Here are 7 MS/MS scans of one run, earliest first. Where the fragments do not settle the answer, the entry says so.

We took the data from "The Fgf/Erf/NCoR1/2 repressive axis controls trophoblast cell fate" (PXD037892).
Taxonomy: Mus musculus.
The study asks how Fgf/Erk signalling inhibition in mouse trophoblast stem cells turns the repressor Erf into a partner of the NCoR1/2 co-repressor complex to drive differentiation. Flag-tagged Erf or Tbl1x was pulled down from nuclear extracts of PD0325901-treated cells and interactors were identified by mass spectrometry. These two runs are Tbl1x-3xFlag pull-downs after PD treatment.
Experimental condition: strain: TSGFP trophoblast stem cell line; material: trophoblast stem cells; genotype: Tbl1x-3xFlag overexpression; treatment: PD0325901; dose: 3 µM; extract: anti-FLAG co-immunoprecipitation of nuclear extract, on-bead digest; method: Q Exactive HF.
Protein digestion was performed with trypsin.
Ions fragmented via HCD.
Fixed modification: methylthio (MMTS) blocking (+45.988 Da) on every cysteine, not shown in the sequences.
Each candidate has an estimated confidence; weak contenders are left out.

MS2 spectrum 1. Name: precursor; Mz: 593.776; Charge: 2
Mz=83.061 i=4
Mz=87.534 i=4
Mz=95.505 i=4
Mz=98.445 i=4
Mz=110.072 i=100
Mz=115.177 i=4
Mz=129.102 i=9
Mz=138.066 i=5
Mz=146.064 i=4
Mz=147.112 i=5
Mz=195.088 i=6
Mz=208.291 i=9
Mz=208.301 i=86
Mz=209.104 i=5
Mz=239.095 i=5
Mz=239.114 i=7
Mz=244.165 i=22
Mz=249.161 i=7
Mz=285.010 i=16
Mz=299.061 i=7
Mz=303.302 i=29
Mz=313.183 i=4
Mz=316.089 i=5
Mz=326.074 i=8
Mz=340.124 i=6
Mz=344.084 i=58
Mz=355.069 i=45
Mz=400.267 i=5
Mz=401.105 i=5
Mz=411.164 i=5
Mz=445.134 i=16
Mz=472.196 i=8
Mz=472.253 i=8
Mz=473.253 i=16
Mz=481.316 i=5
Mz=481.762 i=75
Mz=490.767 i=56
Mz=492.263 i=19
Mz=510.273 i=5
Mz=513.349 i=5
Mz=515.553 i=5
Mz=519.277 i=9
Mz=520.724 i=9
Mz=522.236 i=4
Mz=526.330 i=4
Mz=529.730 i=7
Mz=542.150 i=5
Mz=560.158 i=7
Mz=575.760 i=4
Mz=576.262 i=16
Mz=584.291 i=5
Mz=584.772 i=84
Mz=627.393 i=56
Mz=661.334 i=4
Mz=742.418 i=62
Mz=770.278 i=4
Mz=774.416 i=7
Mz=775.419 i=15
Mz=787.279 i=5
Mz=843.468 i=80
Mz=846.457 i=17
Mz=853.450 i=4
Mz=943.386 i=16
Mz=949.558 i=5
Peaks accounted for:
y1 147.112
y2 244.165
y3 400.267
y4 513.349
y5 627.393
y6 742.418
y7 843.468
y8(2+) 490.767
y9(2+) 519.277
b3 344.084
b4 445.134
b5 560.158
b7 787.279
b8 943.386
b8(2+) 472.196
b9(2+) 520.724
y1-H2O 129.102
y8-H2O(2+) 481.762
y9-H2O(2+) 510.273
b3-H2O 326.074
b5-H2O 542.150
a3 316.089
p-H2O(2+) 584.772
internal GH 195.088
internal HT 239.114
internal GHTN(deam) 411.164
imm(H) 110.072
Ranked matches:
- CGHTN(deam)NLRPK (confidence 0.99)
Chemical formula: C47H79N17O15S2
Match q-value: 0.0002
Residues the ladder does not order: none

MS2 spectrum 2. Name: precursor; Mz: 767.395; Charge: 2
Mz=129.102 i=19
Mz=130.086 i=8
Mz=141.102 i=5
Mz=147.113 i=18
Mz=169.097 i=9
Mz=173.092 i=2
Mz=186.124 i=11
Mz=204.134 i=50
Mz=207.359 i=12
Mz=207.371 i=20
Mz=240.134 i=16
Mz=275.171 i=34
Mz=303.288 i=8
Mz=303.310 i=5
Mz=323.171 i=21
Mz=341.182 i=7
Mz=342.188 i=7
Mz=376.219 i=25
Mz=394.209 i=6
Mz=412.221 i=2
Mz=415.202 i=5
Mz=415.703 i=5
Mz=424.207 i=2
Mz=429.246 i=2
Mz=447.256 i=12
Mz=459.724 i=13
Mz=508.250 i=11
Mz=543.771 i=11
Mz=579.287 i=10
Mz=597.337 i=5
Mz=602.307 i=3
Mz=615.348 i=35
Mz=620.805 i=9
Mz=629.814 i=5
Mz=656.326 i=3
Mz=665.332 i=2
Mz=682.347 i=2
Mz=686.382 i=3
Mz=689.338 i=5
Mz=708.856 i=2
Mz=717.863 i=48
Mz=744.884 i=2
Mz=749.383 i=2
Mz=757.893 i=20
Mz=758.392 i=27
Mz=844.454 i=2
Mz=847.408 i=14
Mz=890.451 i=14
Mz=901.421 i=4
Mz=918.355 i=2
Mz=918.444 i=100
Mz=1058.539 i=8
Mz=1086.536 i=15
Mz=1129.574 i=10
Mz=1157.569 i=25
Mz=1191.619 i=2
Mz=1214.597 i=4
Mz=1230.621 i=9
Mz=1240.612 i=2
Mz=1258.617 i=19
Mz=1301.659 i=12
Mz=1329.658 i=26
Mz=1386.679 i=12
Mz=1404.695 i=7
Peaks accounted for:
y1 147.113
y2 204.134
y3 275.171
y4 376.219
y5 447.256
y7 615.348
y8 686.382
y10 844.454
b3 342.188
b5 602.307
b6 689.338
b8 847.408
b8(2+) 424.207
b9 918.444
b9(2+) 459.724
b10(2+) 508.250
b11 1086.536
b11(2+) 543.771
b12 1157.569
b12(2+) 579.287
b13 1258.617
b13(2+) 629.814
b14 1329.658
b14(2+) 665.332
b15 1386.679
y1-H2O 129.102
y1-NH3 130.086
y2-H2O 186.124
y5-H2O 429.246
y7-H2O 597.337
b8-H2O(2+) 415.202
b9-NH3 901.421
b13-H2O 1240.612
b13-H2O(2+) 620.805
b14-H2O(2+) 656.326
a9 890.451
a11 1058.539
a12 1129.574
a13 1230.621
a14 1301.659
p-H2O(2+) 757.893
internal AP-CO 141.102
internal AP 169.097
internal AT 173.092
internal AAP 240.134
internal PAAT 341.182
internal PAATA 412.221
b8-H2O(2+) M+1 415.703
p-H2O(2+) M+1 758.392
Ranked matches:
- RANPYSSAAPAATAGK with an M+1 precursor (confidence 0.99)
Chemical formula: C65H105N21O22
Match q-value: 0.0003
From protein: MORC family CW-type zinc finger protein 4 (Morc4, Q8BMD7)
Position in protein: 724-739
Residues the ladder does not order: R1-N3, P4-Y5, S7-A8

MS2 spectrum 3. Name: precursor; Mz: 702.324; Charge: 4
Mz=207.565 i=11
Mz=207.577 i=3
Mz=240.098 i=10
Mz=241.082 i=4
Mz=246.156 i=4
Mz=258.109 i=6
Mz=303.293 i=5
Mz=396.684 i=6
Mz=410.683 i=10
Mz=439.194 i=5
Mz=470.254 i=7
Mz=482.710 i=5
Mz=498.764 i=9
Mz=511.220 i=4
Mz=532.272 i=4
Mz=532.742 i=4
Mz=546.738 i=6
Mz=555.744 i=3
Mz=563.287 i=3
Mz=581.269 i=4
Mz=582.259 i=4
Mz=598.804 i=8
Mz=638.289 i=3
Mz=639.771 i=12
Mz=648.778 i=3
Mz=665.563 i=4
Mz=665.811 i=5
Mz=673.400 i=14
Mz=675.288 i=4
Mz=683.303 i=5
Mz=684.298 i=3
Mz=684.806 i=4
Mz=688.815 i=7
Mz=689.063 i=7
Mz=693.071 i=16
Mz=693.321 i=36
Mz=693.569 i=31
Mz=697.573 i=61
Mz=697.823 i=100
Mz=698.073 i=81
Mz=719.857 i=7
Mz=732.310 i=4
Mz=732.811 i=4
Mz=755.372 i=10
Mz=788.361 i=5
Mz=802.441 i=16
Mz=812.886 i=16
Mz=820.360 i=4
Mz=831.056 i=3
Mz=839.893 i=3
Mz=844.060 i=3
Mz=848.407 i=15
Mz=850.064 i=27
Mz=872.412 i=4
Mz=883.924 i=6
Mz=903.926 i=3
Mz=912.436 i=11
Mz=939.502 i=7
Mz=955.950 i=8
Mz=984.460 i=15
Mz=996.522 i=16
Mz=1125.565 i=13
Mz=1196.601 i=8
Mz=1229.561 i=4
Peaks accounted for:
y2 246.156
y6 673.400
y7 802.441
y8 939.502
y8(2+) 470.254
y9 996.522
y9(2+) 498.764
y10 1125.565
y10(2+) 563.287
y11 1196.601
y11(2+) 598.804
y13(2+) 719.857
y14(2+) 755.372
y15(2+) 812.886
y16(2+) 848.407
y17(2+) 883.924
y18(2+) 912.436
y19(2+) 955.950
y20(2+) 984.460
y23(3+) 788.361
y24(3+) 831.056
y25(3+) 850.064
b2 258.109
b11(2+) 555.744
b13(2+) 648.778
b14(2+) 684.298
y16-NH3(2+) 839.893
y18-NH3(2+) 903.926
b2-H2O 240.098
b2-NH3 241.082
b6-H2O 683.303
b7-H2O 820.360
b7-H2O(2+) 410.683
b8-H2O(2+) 439.194
b9-H2O(2+) 482.710
b10-H2O(2+) 511.220
b11-H2O(2+) 546.738
b12-H2O(2+) 582.259
b13-H2O(2+) 639.771
b14-H2O(2+) 675.288
b15-H2O(2+) 732.310
p-H2O(4+) 697.573
p-NH3(4+) 697.823
b14(2+) M+1 684.806
p-NH3(4+) M+1 698.073
b15-H2O(2+) M+1 732.811
Ranked matches:
- EQGKEEHGSGAADANQAEGHESNLIAR with an M+1 precursor (confidence 0.99)
Chemical formula: C112H177N39O46
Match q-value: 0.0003
From protein: Midasin (Mdn1, A2ANY6)
Position in protein: 5054-5080
Residues the ladder does not order: E1-Q2, E5-H7, N15-Q16, S22-I25, A26-R27

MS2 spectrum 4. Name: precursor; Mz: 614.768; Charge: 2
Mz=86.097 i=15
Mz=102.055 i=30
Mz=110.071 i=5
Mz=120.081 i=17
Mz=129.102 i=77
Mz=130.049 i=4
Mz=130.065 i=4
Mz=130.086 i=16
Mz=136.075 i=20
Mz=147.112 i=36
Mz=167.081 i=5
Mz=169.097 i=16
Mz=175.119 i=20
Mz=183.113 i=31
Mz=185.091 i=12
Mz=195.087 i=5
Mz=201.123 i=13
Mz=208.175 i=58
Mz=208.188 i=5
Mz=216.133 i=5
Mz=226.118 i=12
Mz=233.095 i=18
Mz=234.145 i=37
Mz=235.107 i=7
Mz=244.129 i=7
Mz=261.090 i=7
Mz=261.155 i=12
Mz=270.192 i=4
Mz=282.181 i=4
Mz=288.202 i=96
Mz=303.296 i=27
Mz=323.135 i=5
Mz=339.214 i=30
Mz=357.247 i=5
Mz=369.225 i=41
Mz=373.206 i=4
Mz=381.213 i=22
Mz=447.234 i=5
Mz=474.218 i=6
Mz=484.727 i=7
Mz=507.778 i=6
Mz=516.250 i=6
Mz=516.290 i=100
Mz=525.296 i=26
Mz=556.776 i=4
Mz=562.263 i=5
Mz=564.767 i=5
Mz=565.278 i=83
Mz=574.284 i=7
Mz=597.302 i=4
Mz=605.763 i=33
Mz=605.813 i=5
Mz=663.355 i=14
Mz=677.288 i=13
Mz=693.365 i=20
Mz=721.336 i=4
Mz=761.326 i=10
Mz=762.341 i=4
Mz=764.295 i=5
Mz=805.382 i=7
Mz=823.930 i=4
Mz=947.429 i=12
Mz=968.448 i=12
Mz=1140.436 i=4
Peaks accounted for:
y1 147.112
y2 261.155
y3 447.234
y4 562.263
y5 677.288
y6 805.382
y7 968.448
y7(2+) 484.727
b2 261.090
y1-H2O 129.102
y1-NH3 130.086
y2-NH3 244.129
b6-H2O 764.295
a1 102.055
a2 233.095
p-H2O(2+) 605.763
imm(Y) 136.075
Ranked matches:
- EMYKDDWNK (confidence 0.98)
Chemical formula: C54H77N13O18S
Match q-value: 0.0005
Specificity: one end was not made by the enzyme
Residues the ladder does not order: E1-M2

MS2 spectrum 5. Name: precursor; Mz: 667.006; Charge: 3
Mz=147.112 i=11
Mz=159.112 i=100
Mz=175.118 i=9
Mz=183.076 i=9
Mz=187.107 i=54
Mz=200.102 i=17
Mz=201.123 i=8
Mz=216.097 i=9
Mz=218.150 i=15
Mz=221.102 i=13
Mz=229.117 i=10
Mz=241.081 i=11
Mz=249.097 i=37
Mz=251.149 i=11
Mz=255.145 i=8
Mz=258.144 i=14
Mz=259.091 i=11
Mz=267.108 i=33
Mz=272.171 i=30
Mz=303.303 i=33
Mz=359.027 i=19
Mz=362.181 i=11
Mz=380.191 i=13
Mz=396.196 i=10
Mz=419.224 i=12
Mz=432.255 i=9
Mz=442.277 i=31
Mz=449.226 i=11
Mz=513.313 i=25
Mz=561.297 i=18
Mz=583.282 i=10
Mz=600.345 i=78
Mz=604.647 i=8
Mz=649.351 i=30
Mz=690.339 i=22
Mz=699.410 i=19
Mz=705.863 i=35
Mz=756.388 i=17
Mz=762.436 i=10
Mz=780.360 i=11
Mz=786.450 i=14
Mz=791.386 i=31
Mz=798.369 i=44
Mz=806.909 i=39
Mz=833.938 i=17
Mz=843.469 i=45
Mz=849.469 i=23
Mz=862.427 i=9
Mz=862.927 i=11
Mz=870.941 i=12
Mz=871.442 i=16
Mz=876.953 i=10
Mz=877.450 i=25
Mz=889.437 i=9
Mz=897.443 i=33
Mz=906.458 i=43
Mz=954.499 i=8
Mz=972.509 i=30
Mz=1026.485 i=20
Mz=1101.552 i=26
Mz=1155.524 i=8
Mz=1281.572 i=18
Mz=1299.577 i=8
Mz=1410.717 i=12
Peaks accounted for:
y1 175.118
y2 272.171
y4 442.277
y5 513.313
y6 600.345
y7 699.410
y8 786.450
y9 843.469
y10 972.509
y11 1101.552
b2 251.149
b6 583.282
b8 798.369
b9 897.443
b9(2+) 449.226
b10 1026.485
b11 1155.524
b13 1299.577
y2-NH3 255.145
y10-H2O 954.499
b8-H2O 780.360
b13-H2O 1281.572
internal SAG 216.097
internal LGS 258.144
Ranked matches:
- HLGSTSSQVEEGSVSAGLPR with an M+1 precursor (confidence 0.90)
Chemical formula: C82H136N26O32
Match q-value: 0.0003
From protein: Rho guanine nucleotide exchange factor 18 (Arhgef18, Q6P9R4)
Position in protein: 929-948
Residues the ladder does not order: H1-L2, G3-S6, S7-Q8, G17-L18

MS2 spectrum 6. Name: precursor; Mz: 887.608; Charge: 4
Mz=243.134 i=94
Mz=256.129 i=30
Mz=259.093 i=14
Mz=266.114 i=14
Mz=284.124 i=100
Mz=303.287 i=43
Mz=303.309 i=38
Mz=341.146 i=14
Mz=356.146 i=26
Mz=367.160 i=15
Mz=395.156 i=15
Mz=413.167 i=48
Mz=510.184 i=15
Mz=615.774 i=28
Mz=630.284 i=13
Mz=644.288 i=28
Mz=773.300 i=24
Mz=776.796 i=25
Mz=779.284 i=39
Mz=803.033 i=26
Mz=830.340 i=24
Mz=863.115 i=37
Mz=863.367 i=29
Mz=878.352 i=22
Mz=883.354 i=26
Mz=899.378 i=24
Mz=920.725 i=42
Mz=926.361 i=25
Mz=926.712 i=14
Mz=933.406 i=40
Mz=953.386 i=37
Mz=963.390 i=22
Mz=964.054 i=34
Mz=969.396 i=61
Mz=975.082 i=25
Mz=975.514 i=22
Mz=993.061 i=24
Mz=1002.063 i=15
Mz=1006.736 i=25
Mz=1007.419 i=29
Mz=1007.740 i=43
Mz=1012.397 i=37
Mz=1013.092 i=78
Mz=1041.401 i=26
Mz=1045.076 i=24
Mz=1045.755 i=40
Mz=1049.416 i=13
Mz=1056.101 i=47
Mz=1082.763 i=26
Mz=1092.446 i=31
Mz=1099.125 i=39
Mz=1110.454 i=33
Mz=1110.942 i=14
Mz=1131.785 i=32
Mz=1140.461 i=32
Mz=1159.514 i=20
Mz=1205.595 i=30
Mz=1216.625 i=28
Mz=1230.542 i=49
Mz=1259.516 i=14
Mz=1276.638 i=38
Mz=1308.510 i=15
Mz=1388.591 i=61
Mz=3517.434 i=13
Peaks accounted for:
y7 899.378
y13(2+) 776.796
y19(3+) 773.300
y24(3+) 953.386
y25(3+) 1007.740
y26(3+) 1045.755
y28(3+) 1131.785
b3 284.124
b4 413.167
b8 933.406
b10 1159.514
b11 1230.542
b11(2+) 615.774
b25(3+) 969.396
y2-H2O 243.134
b3-H2O 266.114
b4-H2O 395.156
b5-NH3 510.184
a3 256.129
p-H3PO4(4+) 863.115
p-NH3(4+) 883.354
internal EE 259.093
internal PNE 341.146
internal PEE 356.146
p-H3PO4(4+) M+1 863.367
Ranked matches:
- GPEENYSRPEAPNEFYDGDHDNDKES(ph)DVEI (confidence 0.80)
- another sequence or form (confidence 0.20)

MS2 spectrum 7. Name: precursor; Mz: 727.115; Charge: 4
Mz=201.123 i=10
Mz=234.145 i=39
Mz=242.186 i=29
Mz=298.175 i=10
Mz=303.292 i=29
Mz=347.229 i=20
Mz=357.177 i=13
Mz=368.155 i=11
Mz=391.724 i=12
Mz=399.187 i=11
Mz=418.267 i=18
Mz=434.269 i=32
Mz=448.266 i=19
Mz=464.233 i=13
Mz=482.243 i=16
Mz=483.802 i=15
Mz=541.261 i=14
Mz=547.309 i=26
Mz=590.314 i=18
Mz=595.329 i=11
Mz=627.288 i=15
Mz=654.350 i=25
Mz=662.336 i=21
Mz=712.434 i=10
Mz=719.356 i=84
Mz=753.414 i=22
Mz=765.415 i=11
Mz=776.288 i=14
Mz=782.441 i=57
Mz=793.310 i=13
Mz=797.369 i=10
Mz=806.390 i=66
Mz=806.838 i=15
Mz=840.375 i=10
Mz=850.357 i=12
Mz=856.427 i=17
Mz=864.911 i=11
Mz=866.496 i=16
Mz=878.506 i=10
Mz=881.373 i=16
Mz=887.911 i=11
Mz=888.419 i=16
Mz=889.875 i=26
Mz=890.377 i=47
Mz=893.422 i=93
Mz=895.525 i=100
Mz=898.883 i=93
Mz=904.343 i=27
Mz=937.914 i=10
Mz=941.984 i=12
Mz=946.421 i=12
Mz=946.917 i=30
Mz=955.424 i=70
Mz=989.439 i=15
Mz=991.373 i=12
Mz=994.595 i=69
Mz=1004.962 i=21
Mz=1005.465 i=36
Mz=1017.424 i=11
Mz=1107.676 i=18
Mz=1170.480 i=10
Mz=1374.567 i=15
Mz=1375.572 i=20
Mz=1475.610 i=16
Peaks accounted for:
y2 234.145
y3 347.229
y4 418.267
y5 547.309
y6 662.336
y7 719.356
y8 806.390
y9 893.422
y11 1170.480
y13 1374.567
y14 1475.610
y15(2+) 806.838
y16(2+) 850.357
y17(2+) 898.883
y18(2+) 955.424
y19(2+) 1004.962
b2 242.186
b7 782.441
b7(2+) 391.724
b8 895.525
b8(2+) 448.266
b9 994.595
b10 1107.676
b17(2+) 941.984
y4-NH3(2+) 201.123
y17-H2O(2+) 889.875
y17-NH3(2+) 890.377
y18-H2O(2+) 946.421
y18-NH3(2+) 946.917
b7-NH3 765.415
b8-NH3 878.506
internal PVT 298.175
internal ENL 357.177
internal PVTEN 541.261
internal PSHTGF 627.288
internal PVTENL 654.350
y19(2+) M+1 1005.465
y13 M+1 1375.572
Ranked matches:
- IKPVTENLVLPSHTGFCQSSGDEALSK with an M+2 precursor (confidence 0.99)
Chemical formula: C125H203N33O42S2
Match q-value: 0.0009
From protein: Transcriptional regulator ATRX (Atrx, Q61687)
Position in protein: 1205-1231
Residues the ladder does not order: I1-K2, P3-N7, G15-F16, S26-K27